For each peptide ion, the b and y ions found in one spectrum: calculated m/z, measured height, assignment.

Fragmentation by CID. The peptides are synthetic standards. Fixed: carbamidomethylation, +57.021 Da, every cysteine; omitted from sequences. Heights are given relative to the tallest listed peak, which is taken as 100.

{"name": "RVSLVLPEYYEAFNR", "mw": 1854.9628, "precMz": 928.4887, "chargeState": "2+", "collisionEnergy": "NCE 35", "peakList": [[456.2929,14,"b4"],[507.2674,93,"y4"],[555.3613,29,"b5"],[636.3100,7,"y5"],[651.3117,25,"y10++"],[668.4454,75,"b6"],[765.4981,7,"b7"],[799.3734,7,"y6"],[800.9039,7,"y13++"],[850.4381,4,"y14++"],[894.5407,82,"b8"],[962.4366,71,"y7"],[1057.6040,29,"b9"],[1091.4792,4,"y8"],[1188.5320,100,"y9"],[1220.6674,18,"b10"],[1301.6161,43,"y10"],[1349.7100,93,"b11"],[1400.6844,14,"y11"],[1420.7471,21,"b12"],[1513.7686,7,"y12"],[1567.8156,14,"b13"],[1600.8005,21,"y13"],[1681.8584,21,"b14"],[1699.8690,25,"y14"]]}

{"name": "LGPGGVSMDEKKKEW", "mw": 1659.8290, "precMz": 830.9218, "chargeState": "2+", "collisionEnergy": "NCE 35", "peakList": [[382.2085,2,"b5"],[462.2347,13,"y3"],[481.2769,10,"b6"],[481.7507,1,"y7++"],[568.3090,1,"b7"],[590.3297,12,"y4"],[600.3081,4,"b12++"],[640.3212,1,"y10++"],[664.3556,37,"b13++"],[668.8319,5,"y11++"],[697.3427,4,"y12++"],[699.3494,3,"b8"],[718.4246,13,"y5"],[728.8768,69,"b14++"],[745.8690,100,"y13++"],[774.3798,35,"y14++"],[814.3763,12,"b9"],[847.4672,18,"y6"],[943.4189,6,"b10"],[962.4942,10,"y7"],[1071.5139,12,"b11"],[1093.5347,9,"y8"],[1180.5667,32,"y9"],[1199.6089,23,"b12"],[1279.6351,4,"y10"],[1327.7039,10,"b13"],[1336.6566,4,"y11"],[1393.6780,3,"y12"]]}

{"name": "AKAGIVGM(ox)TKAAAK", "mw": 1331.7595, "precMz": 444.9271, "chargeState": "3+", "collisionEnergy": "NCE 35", "peakList": [[147.1128,1,"y1"],[200.1394,10,"b2"],[271.1765,3,"b3"],[360.2242,2,"y4"],[397.2155,5,"y8++"],[503.2917,3,"y10++"],[522.7972,1,"b11++"],[531.8024,17,"y11++"],[540.3504,2,"b6"],[558.3157,7,"b12++"],[567.3210,100,"y12++"],[589.3668,2,"y6"],[593.8343,6,"b13++"],[631.3685,1,"y13++"],[793.4236,4,"y8"],[892.4921,1,"y9"]]}

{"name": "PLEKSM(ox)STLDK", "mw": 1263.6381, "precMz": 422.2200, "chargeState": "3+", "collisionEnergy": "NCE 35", "peakList": [[147.1128,9,"y1"],[211.1441,12,"b2"],[262.1397,4,"y2"],[340.1867,3,"b3"],[355.6731,7,"y6++"],[375.2238,2,"y3"],[395.1942,11,"b7++"],[399.1891,2,"y7++"],[445.7180,24,"b8++"],[463.2366,9,"y8++"],[468.2816,3,"b4"],[476.2715,3,"y4"],[502.2601,2,"b9++"],[527.7579,86,"y9++"],[555.3137,3,"b5"],[559.7736,31,"b10++"],[563.3035,7,"y5"],[584.2999,100,"y10++"],[702.3491,2,"b6"],[710.3389,1,"y6"],[797.3710,7,"y7"],[890.4288,3,"b8"],[925.4659,2,"y8"]]}

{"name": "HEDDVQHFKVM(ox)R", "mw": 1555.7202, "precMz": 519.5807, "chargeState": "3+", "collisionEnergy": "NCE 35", "peakList": [[249.0850,12,"b4++"],[267.1088,19,"b2"],[382.1357,6,"b3"],[417.2262,44,"y6++"],[421.2228,19,"y3"],[431.1779,50,"b7++"],[481.2555,12,"y7++"],[497.1627,69,"b4"],[504.7121,25,"b8++"],[530.7897,69,"y8++"],[549.3177,25,"y4"],[568.7596,6,"b9++"],[588.3032,25,"y9++"],[596.2311,12,"b5"],[645.8166,94,"y10++"],[696.3862,31,"y5"],[710.3379,100,"y11++"],[724.2897,31,"b6"],[833.4451,12,"y6"]]}

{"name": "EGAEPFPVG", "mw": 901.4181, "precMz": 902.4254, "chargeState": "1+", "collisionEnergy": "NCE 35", "peakList": [[272.1605,22,"y3"],[387.1510,4,"b4"],[419.2289,4,"y4"],[484.2038,3,"b5"],[516.2817,100,"y5"],[631.2722,90,"b6"],[645.3243,7,"y6"],[716.3614,2,"y7"],[728.3250,5,"b7"],[827.3934,90,"b8"]]}

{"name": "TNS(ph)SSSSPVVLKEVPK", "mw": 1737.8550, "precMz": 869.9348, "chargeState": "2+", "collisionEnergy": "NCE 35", "peakList": [[244.1656,4,"y2"],[343.2340,5,"y3"],[383.0963,1,"b3"],[470.1283,3,"b4"],[472.2766,6,"y4"],[504.8262,1,"y9++"],[548.3422,1,"y10++"],[557.1603,2,"b5"],[600.3715,11,"y5"],[634.3001,4,"b12++"],[635.3743,2,"y12++"],[644.1923,2,"b6"],[678.8903,15,"y13++"],[713.4556,43,"y6"],[731.2244,3,"b7"],[748.3557,3,"b14++"],[762.3895,13,"y14++"],[796.8820,1,"b15++"],[812.5240,100,"y7"],[819.4109,2,"y15++"],[828.2771,7,"b8"],[911.5924,4,"y8"],[1008.6452,23,"y9"],[1026.4139,2,"b10"],[1095.6772,9,"y10"],[1139.4980,3,"b11"],[1182.7092,5,"y11"],[1267.5930,1,"b12"],[1269.7413,5,"y12"],[1356.7733,6,"y13"],[1396.6356,4,"b13"],[1495.7040,25,"b14"],[1592.7567,4,"b15"]]}

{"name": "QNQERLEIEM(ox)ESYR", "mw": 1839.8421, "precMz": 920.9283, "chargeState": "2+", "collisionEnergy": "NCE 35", "peakList": [[425.2143,100,"y3"],[671.3270,100,"y10++"],[701.2923,75,"y5"],[898.4377,75,"b7"],[943.4189,50,"y7"],[1140.5643,100,"b9"],[1416.6423,25,"b11"]]}

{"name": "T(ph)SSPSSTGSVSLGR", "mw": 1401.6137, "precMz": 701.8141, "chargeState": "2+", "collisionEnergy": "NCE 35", "peakList": [[232.1404,8,"y2"],[269.0533,18,"b2"],[338.1928,4,"y7++"],[345.2245,11,"y3"],[356.0854,14,"b3"],[432.2565,48,"y4"],[453.1381,2,"b4"],[524.2751,74,"y11++"],[531.3250,12,"y5"],[540.1701,4,"b5"],[567.7911,53,"y12++"],[611.3071,6,"y13++"],[618.3569,12,"y6"],[627.2021,2,"b6"],[675.3784,29,"y7"],[728.2498,14,"b7"],[776.4261,13,"y8"],[785.2713,6,"b8"],[863.4581,11,"y9"],[872.3033,4,"b9"],[950.4902,2,"y10"],[971.3718,19,"b10"],[1047.5430,100,"y11"],[1058.4038,2,"b11"],[1134.5750,8,"y12"],[1171.4878,4,"b12"]]}

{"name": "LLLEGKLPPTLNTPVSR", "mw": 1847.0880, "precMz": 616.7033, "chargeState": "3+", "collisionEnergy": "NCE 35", "peakList": [[227.1754,13,"b2"],[340.2595,5,"b3"],[361.2194,1,"y3"],[432.7813,2,"b8++"],[458.2722,13,"y4"],[469.3021,9,"b4"],[481.3077,1,"b9++"],[492.7773,1,"y9++"],[526.3235,2,"b5"],[531.8315,3,"b10++"],[541.3036,29,"y10++"],[559.3198,11,"y5"],[588.3735,15,"b11++"],[597.8457,4,"y11++"],[645.3950,4,"b12++"],[654.4185,2,"b6"],[661.8932,2,"y12++"],[673.3628,14,"y6"],[690.4039,24,"y13++"],[695.9188,14,"b13++"],[744.4453,1,"b14++"],[754.9252,30,"y14++"],[767.5026,15,"b7"],[786.4468,4,"y7"],[793.9794,5,"b15++"],[811.4672,100,"y15++"],[837.4955,2,"b16++"],[868.0093,2,"y16++"],[887.4945,2,"y8"],[984.5472,1,"y9"],[1062.6558,2,"b10"],[1175.7399,2,"b11"]]}

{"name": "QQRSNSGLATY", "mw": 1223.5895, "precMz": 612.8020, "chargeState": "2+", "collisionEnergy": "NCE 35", "peakList": [[182.0812,12,"y1"],[257.1244,3,"b2"],[283.1288,58,"y2"],[354.1660,16,"y3"],[413.2256,7,"b3"],[436.2227,7,"b8++"],[467.2500,5,"y4"],[471.7412,25,"b9++"],[484.7434,2,"y9++"],[500.2576,16,"b4"],[522.2651,100,"b10++"],[524.2715,4,"y5"],[548.7727,4,"y10++"],[701.3325,7,"b6"],[725.3464,4,"y7"],[758.3540,5,"b7"],[812.3785,6,"y8"],[871.4380,40,"b8"],[942.4752,46,"b9"],[968.4796,12,"y9"],[1043.5228,6,"b10"],[1096.5382,1,"y10"]]}

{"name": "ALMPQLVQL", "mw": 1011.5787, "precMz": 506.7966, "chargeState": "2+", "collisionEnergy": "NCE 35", "peakList": [[185.1284,7,"b2"],[260.1605,30,"y2"],[316.1689,31,"b3"],[359.2289,68,"y3"],[413.2217,4,"b4"],[472.3130,19,"y4"],[541.2803,18,"b5"],[600.3715,2,"y5"],[654.3643,89,"b6"],[697.4243,100,"y6"],[753.4327,62,"b7"],[828.4648,3,"y7"],[881.4913,45,"b8"]]}